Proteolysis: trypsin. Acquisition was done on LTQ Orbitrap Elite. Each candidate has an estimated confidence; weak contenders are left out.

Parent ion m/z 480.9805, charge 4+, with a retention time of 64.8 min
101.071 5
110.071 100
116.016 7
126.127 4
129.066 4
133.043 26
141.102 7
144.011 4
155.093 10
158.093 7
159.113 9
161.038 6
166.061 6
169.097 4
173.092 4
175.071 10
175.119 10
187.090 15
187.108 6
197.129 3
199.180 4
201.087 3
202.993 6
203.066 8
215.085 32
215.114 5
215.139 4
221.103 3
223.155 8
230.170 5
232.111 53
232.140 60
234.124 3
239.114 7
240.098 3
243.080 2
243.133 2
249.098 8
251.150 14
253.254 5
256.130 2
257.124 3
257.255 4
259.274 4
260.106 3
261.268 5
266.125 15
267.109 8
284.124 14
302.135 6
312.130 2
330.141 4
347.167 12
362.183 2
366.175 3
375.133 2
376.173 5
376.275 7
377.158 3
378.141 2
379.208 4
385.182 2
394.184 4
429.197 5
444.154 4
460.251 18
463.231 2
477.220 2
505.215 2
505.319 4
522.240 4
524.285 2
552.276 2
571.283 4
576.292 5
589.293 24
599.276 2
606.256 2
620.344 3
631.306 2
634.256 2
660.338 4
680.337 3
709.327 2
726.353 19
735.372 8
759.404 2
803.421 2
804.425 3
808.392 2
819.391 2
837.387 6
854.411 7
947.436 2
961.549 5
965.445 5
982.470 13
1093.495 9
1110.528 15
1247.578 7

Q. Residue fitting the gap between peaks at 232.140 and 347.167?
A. Gap: 115.027 | Match: aspartate (D) | Residue mass: 115.027

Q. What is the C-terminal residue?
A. Arginine, i.e. R.

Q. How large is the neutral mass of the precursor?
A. The calculation (m/z − 1.00728) × 4 returns 1919.893 Da.

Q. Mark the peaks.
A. imm. Q 101.071 | imm. H 110.071 | a1 133.043 | y1-NH3 158.093 | internal SV-CO 159.113 | internal SV-H2O 169.097 | internal DS-CO 175.071 | y1 175.119 | internal SV 187.108 | internal DS 203.066 | y2-NH3 215.114 | internal EI-CO 215.139 | internal LH-CO 223.155 | a2 232.111 | y2 232.140 | internal HE-CO 239.114 | internal EI 243.133 | internal HE-H2O 249.098 | internal LH 251.150 | internal QQ 257.124 | b2 260.106 | internal HQ 266.125 | internal HE 267.109 | internal VDS-H2O 284.124 | internal VDS 302.135 | y3-NH3 330.141 | y3 347.167 | b3 375.133 | internal LHQ 379.208 | internal QQQ 385.182 | internal HQQ 394.184 | b4-H2O 444.154 | y4 460.251 | internal HQQQ 522.240 | y5-H2O 571.283 | y5 589.293 | y6-NH3 709.327 | y6 726.353 | y7-NH3 837.387 | y7 854.411 | y8-NH3 965.445 | y8 982.470 | y9-NH3 1093.495 | y9 1110.528 | y10 1247.578

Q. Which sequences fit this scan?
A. C[Carbamidomethyl]VDSVLHQQQHEIDGR - 0.99

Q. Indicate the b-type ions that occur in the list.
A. b2 and b3.

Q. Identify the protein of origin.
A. RNA-binding protein Musashi (MGAL_10B071074, A0A8B6E2E1), residues 62 to 77.

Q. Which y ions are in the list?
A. y1, y2, y3, y4, y5, y6, y7, y8, y9 and y10.

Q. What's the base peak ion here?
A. m/z 110.071 is identified as imm. H, representing the immonium ion of histidine.